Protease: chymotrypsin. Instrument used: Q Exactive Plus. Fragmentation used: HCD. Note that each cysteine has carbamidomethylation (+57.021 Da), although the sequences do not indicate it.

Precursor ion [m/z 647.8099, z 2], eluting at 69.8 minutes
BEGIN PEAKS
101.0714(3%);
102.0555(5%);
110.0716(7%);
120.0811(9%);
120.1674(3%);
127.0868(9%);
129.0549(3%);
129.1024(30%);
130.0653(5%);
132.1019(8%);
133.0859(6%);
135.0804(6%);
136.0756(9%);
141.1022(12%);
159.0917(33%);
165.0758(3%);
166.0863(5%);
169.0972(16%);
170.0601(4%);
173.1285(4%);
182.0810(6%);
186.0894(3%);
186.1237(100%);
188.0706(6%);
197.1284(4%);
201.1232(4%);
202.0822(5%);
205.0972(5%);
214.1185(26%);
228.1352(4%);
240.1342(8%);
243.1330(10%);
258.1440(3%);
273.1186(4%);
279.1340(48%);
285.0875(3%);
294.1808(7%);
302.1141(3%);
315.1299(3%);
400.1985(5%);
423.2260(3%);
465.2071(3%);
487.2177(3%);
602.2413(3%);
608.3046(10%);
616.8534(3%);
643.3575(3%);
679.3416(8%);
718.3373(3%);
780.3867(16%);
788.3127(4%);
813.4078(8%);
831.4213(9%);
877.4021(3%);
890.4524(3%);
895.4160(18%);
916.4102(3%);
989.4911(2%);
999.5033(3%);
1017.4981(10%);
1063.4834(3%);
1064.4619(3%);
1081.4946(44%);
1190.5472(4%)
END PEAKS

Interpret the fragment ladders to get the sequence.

The precursor is at m/z 647.8099, its charge is 2+, and its neutral mass is 1293.605 Da.

The y ladder begins at 19.018 (water plus a proton) and is read from the C-terminus:
y1 166.0863: +147.0685 = F
y2 294.1808: +128.0945 = K
y3 423.2260: +129.0452 = E
y5 608.3046: +185.0786 = a gap that may be A + N, or G + Q (this step gives no order)
y6 679.3416: +71.0370 = A
y7 780.3867: +101.0451 = T
y8 895.4160: +115.0293 = D
y9 1081.4946: +186.0786 = W
From the last y ion up to MH+: 213.12 = a gap that may be G + R, or N + V (this step gives no order)

b fragments, read from the N-terminus, starting with one proton (1.007):
b2 214.1185: +213.1112 = a gap that may be G + R, or N + V (this step gives no order)
b3 400.1985: +186.0800 = W

Together the steps give <gap 213.1112>WDTA<gap 185.0786>EKF, with each open stretch written as its mass.

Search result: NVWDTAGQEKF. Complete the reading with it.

213.1112 = NV (calculated 213.111)
185.0786 = GQ (calculated 185.080)
The peptide's calculated mass is 1293.599 Da.

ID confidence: 99%
Ions assigned:
186.1237 → a2+
1081.4946 → y9+
159.0917 → immonium W
214.1185 → b2+
895.4160 → y8+
780.3867 → y7+
608.3046 → y5+
120.0811 → immonium F
679.3416 → y6+
240.1342 → EK-H2O internal
294.1808 → y2+
166.0863 → y1+
102.0555 → immonium E
400.1985 → b3+
1063.4834 → y9-H2O+
302.1141 → WD internal
186.0894 → GQ internal
877.4021 → y8-H2O+
1064.4619 → y9-NH3+
315.1299 → GQE internal
423.2260 → y3+
258.1440 → EK internal
101.0714 → immonium Q